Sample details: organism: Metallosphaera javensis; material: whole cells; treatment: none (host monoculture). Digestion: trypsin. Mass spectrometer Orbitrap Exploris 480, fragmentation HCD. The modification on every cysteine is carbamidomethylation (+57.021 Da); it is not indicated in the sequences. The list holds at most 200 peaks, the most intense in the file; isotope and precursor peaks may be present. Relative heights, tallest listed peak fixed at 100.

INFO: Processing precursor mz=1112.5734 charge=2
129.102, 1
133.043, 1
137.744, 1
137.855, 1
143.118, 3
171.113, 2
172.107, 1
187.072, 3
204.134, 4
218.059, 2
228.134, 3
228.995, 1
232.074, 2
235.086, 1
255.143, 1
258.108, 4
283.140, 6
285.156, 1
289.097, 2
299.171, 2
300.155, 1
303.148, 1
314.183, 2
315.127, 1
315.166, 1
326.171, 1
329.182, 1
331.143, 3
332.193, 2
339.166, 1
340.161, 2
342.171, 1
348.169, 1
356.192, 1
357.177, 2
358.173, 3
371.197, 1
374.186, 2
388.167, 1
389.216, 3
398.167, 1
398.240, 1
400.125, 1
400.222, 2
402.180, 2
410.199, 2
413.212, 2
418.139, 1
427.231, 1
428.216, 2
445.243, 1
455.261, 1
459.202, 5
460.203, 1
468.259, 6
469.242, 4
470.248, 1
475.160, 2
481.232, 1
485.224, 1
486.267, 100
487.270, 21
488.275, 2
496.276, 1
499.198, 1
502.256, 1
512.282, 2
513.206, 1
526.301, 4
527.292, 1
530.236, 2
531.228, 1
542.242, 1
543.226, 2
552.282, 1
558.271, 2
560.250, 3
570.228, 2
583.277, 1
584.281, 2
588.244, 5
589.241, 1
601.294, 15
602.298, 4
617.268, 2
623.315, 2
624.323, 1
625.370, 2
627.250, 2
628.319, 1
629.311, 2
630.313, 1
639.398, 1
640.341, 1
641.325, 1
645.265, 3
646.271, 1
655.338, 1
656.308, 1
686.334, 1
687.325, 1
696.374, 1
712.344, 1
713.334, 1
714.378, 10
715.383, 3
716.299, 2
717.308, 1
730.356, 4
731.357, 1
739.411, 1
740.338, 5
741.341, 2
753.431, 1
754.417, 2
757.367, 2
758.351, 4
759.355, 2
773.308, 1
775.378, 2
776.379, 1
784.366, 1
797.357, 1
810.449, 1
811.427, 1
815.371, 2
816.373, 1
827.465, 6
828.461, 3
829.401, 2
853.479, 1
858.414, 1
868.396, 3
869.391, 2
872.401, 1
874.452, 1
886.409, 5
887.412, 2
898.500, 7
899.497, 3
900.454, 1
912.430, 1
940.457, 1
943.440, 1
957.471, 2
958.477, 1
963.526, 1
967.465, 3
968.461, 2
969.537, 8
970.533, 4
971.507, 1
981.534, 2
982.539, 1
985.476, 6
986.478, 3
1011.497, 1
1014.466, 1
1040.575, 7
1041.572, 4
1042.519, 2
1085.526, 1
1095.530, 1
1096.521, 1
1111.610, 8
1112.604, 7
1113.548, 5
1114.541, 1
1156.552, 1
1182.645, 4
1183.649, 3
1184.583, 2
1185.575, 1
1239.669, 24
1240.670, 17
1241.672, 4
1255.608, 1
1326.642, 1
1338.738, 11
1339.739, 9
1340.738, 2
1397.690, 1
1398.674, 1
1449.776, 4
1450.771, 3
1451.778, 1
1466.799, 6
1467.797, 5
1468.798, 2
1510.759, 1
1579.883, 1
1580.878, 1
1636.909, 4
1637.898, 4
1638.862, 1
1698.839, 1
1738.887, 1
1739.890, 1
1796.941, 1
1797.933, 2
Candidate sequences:
- GIGEACGLQVGAAAAAILDPGQGK - 0.99
Chemical formula: C94H158N28O32S
Calculated monoisotopic mass: 2223.1318 Da
Precursor error: +0.2 ppm
Bonds covered: 20 of 23
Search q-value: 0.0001
Stretches of unproven order: G1-I2, G23-K24
Explained peaks: 129.102 y1-H2O, 133.043 C(cam) immonium, 143.118 a2, 171.113 b2, 187.072 internal-GE, 204.134 y2, 218.059 internal-CG, 228.134 b3, 232.074 internal-AC, 258.108 internal-GEA, 283.140 internal-PGQ, 285.156 internal-QVG, 289.097 internal-ACG, 299.171 internal-GLQ, 300.155 internal-IGE, 314.183 y3-H2O, 315.166 y3-NH3, 326.171 internal-LDP, 329.182 a4, 331.143 internal-CGL, 332.193 y3, 339.166 b4-H2O, 340.161 internal-PGQG, 356.192 internal-QVGA, 357.177 b4, 389.216 y4, 398.167 internal-DPGQ, 398.240 internal-GLQV, 400.222 a5, 402.180 internal-ACGL, 410.199 b5-H2O, 418.139 internal-GEAC, 428.216 b5, 459.202 internal-CGLQ, 460.203 internal-CGLQ isotope, 469.242 y5-NH3, 470.248 y5-NH3 isotope, 486.267 y5, 487.270 y5 isotope, 488.275 y5 2nd isotope, 560.250 a6, 588.244 b6, 601.294 y6, 602.298 y6 isotope, 617.268 a7, 627.250 b7-H2O, 645.265 b7, 646.271 b7 isotope, 696.374 y7-H2O, 714.378 y7, 715.383 y7 isotope, 730.356 a8, 731.357 a8 isotope, 740.338 b8-H2O, 741.341 b8-H2O isotope, 758.351 b8, 759.355 b8 isotope, 827.465 y8, 858.414 a9, 868.396 b9-H2O, 869.391 b9-H2O isotope, 886.409 b9, 887.412 b9 isotope, 898.500 y9, 899.497 y9 isotope, 967.465 b10-H2O, 968.461 b10-H2O isotope, 969.537 y10, 970.533 y10 isotope, 985.476 b10, 986.478 b10 isotope, 1040.575 y11, 1041.572 y11 isotope, 1095.530 b12-H2O, 1182.645 y13, 1183.649 y13 isotope, 1184.583 b13, 1239.669 y14, 1240.670 y14 isotope, 1241.672 y14 2nd isotope, 1255.608 b14, 1326.642 b15, 1338.738 y15, 1339.739 y15 isotope, 1340.738 y15 2nd isotope, 1397.690 b16, 1449.776 y16-NH3, 1450.771 y16-NH3 isotope, 1451.778 y16-NH3 2nd isotope, 1466.799 y16, 1467.797 y16 isotope, 1468.798 y16 2nd isotope, 1510.759 b17, 1579.883 y17, 1580.878 y17 isotope, 1636.909 y18, 1637.898 y18 isotope, 1738.887 b19, 1739.890 b19 isotope, 1796.941 y19, 1797.933 y19 isotope